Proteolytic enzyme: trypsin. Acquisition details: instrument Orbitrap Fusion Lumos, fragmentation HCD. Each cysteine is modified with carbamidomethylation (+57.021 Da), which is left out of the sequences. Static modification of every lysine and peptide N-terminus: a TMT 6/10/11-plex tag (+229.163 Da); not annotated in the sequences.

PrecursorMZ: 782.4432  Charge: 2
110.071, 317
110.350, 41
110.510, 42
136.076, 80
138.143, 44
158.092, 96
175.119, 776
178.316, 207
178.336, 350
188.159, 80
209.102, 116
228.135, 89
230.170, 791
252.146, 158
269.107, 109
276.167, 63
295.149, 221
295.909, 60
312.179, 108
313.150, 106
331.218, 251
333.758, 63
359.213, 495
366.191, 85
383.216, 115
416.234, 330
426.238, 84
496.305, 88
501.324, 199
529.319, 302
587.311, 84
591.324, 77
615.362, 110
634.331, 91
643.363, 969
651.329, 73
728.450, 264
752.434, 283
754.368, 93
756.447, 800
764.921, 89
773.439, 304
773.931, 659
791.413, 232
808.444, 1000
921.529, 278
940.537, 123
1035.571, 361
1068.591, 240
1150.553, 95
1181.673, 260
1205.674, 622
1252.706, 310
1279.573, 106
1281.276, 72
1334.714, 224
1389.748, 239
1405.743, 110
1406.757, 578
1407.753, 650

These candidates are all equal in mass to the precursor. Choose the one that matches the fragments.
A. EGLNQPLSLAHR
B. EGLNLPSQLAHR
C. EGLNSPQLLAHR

Answer: B
For the b and y ions, the match counts are 15 for A, 17 for B and 15 for C.

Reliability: very high, 99%
Peak identities: imm H at 110.07; y1-NH3 at 158.09; y1 at 175.12; internal AH at 209.10; internal LN at 228.14; tag ion at 230.17; y2-NH3 at 295.15; y2 at 312.18; internal PSQ at 313.15; a1 at 331.22; b1 at 359.21; y3-NH3 at 366.19; y3 at 383.22; b2 at 416.23; internal LPSQ at 426.24; y4 at 496.31; a3 at 501.32; b3 at 529.32; internal PSQLAH at 634.33; b4 at 643.36; a5 at 728.45; b5 at 756.45; prec-H2O++ at 773.44; prec-NH3++ at 773.93; y7-NH3 at 791.41; y7 at 808.44; y8 at 921.53; b7 at 940.54; y9 at 1035.57; b8 at 1068.59; b9 at 1181.67; y11 at 1205.67; b10 at 1252.71